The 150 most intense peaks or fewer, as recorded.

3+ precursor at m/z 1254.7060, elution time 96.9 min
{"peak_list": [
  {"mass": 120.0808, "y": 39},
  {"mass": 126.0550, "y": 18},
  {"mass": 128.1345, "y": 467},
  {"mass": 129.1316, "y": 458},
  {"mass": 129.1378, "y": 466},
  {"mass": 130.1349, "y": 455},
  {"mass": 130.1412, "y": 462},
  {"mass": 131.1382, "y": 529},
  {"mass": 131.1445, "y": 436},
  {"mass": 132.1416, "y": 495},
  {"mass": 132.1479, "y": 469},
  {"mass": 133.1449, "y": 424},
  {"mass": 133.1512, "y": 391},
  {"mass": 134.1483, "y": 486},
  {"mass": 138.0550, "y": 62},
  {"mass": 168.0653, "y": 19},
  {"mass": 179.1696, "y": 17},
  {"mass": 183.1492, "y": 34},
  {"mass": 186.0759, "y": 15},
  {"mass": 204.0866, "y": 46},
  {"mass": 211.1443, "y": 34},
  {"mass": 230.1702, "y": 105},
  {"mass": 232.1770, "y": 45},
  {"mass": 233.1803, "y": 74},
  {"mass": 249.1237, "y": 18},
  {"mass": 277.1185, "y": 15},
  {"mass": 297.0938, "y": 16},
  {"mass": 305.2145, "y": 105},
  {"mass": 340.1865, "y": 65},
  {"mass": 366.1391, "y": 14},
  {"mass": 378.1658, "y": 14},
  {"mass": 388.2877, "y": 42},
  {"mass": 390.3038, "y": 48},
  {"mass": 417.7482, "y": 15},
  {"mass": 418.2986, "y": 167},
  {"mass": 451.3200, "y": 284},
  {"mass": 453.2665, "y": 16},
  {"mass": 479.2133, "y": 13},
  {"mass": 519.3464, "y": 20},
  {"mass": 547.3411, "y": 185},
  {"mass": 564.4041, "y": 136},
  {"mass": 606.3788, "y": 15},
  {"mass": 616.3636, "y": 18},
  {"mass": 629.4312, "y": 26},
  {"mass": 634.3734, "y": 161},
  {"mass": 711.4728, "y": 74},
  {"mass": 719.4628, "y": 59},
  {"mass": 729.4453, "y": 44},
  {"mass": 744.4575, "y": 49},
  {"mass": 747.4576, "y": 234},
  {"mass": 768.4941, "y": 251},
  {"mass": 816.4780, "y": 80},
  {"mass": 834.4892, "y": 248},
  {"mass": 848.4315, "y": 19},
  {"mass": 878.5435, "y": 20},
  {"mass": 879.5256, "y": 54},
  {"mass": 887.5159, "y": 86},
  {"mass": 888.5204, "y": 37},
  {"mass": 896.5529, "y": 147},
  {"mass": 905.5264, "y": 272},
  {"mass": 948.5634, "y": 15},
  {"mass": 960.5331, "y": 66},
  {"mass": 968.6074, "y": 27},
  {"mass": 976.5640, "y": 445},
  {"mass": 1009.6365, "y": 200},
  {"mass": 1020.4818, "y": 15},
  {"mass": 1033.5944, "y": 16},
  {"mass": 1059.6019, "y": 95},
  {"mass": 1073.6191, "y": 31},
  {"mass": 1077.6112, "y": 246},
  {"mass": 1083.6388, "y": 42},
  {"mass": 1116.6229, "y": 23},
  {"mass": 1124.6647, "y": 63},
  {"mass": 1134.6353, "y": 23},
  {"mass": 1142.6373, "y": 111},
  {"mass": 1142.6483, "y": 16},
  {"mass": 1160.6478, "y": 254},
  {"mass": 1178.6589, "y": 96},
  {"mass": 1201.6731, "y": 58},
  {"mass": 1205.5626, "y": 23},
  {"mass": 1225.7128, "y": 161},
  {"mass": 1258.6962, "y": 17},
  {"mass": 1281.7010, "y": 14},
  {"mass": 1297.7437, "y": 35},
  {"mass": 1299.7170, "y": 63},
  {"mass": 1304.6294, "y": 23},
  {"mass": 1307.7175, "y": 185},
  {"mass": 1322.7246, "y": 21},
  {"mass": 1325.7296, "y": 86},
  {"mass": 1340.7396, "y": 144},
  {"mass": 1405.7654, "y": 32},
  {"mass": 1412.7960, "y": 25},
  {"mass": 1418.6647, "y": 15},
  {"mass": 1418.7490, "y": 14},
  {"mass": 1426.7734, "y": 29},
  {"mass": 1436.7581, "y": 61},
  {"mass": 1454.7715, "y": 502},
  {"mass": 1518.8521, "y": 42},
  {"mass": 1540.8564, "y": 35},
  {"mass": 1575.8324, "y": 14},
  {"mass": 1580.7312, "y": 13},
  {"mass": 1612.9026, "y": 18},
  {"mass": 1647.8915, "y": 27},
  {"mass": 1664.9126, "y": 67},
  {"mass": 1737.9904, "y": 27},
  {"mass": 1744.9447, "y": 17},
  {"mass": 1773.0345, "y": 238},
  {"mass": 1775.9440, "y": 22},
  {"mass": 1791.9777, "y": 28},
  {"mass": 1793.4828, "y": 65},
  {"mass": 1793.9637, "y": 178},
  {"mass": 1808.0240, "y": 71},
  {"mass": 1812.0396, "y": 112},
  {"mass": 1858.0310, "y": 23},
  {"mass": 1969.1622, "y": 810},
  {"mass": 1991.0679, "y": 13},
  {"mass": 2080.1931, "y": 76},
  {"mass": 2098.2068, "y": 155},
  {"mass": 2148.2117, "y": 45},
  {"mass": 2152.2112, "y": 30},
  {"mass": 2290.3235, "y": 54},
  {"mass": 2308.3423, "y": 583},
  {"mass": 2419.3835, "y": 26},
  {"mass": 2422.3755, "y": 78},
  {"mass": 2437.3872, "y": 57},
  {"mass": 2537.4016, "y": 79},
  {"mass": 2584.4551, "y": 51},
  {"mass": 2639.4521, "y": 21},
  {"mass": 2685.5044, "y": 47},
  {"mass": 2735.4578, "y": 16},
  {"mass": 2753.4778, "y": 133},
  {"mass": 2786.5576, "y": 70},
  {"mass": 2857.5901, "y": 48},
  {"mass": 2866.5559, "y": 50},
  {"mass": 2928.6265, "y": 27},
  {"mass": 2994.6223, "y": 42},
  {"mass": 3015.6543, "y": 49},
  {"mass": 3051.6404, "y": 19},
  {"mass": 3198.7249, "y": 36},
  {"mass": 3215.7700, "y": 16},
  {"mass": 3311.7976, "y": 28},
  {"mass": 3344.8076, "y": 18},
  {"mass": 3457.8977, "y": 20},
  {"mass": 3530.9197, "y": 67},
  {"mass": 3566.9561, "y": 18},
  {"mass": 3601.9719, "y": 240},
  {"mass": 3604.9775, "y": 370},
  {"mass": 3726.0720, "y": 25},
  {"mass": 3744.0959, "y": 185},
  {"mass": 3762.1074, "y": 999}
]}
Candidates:
* (+304.21)-LESLSAATTFEPLEPVK(+304.21)DTDIQGFLK(+304.21) [very high, 99%]
Modified residues: a TMTpro tag on the N-terminus, a TMTpro tag on K17 and a TMTpro tag on K26
Error: +0.0 ppm
Bond coverage: 23 of 25
Protein match: Nuclear pore complex protein Nup93 (Nup93, Q66HC5)
Location: 78-103
Protein's organism: Rattus norvegicus
Observed mass: 3761.096 Da
Peak assignments: imm(F) at 120.0808, reporter at 128.1345, reporter at 129.1316, reporter at 129.1378, reporter at 130.1349, reporter at 130.1412, reporter at 131.1382, reporter at 131.1445, reporter at 132.1416, reporter at 132.1479, reporter at 133.1449, reporter at 133.1512, reporter at 134.1483, internal-PL-CO at 183.1492, internal-PL at 211.1443, internal-TF at 249.1237, internal-FE at 277.1185, intact tag at 305.2145, internal-EPL at 340.1865, internal-TFE at 378.1658, a1 at 390.3038, b1 at 418.2986, y1 at 451.3200, internal-TTFE at 479.2133, a2 at 519.3464, b2 at 547.3411, y2 at 564.4041, a3 at 606.3788, b3-H2O at 616.3636, internal-PVK(+304.21) at 629.4312, b3 at 634.3734, y3 at 711.4728, a4 at 719.4628, b4-H2O at 729.4453, internal-PVK(+304.21)D at 744.4575, b4 at 747.4576, y4 at 768.4941, b5-H2O at 816.4780, b5 at 834.4892, y5-NH3 at 879.5256, b6-H2O at 887.5159, b6-H2O iso1 at 888.5204, y5 at 896.5529, b6 at 905.5264, a7 at 948.5634, internal-PVK(+304.21)DTD at 960.5331, internal-PLEPVK(+304.21) at 968.6074, b7 at 976.5640, y6 at 1009.6365, b8-H2O at 1059.6019, b8 at 1077.6112, y7 at 1124.6647, b9-H2O at 1160.6478, b9 at 1178.6589, y8 at 1225.7128, b10-H2O at 1307.7175, y9-H2O at 1322.7246, b10 at 1325.7296, y9 at 1340.7396, a11 at 1426.7734, b11-H2O at 1436.7581, b11 at 1454.7715, b25-NH3++ at 1647.8915, b13 at 1664.9126, y10 at 1773.0345, b14-H2O at 1775.9440, b14 at 1793.9637, y12 at 1969.1622, y13-H2O at 2080.1931, y13 at 2098.2068, y15-H2O at 2290.3235, y15 at 2308.3423, y16-H2O at 2419.3835, b17 at 2422.3755, y16 at 2437.3872, b18 at 2537.4016, y17 at 2584.4551, y18 at 2685.5044, b20-H2O at 2735.4578, b20 at 2753.4778, y19 at 2786.5576, y20 at 2857.5901, b21 at 2866.5559, y21 at 2928.6265, b22 at 2994.6223, y22 at 3015.6543, b23 at 3051.6404, b24 at 3198.7249, y24 at 3215.7700, b25 at 3311.7976, y25 at 3344.8076, prec at 3762.1074

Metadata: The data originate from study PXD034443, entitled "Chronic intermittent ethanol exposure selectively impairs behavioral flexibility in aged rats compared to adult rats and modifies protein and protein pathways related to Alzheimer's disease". In terms of species, the sample is from Rattus norvegicus. The sample: material: hippocampus; time: aged (70 weeks old at start); tmt mix: ethanol gavage and water gavage rats; fraction: 6. Protease used: trypsin. MS/MS acquired on Q Exactive HF.